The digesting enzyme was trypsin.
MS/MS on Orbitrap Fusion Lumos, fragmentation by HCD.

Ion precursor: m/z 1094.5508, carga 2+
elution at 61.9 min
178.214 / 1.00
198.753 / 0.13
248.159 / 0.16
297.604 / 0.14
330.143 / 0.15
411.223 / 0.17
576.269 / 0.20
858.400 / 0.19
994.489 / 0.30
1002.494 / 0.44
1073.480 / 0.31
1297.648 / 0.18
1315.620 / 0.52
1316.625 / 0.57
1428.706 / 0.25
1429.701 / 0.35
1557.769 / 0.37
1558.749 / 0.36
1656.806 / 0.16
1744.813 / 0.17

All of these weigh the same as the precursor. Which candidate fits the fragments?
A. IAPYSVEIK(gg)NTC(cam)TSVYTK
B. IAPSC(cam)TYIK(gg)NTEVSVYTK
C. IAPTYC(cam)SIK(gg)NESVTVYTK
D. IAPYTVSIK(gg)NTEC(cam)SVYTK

A fits best.

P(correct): 99%
Fragment matches:
248.159: y2
411.223: y3
858.400: y7
1073.480: y9
1315.620: y10
1428.706: y11
1557.769: y12
1656.806: y13
1002.494: y16 2+
1316.625: y10 13C
1429.701: y11 13C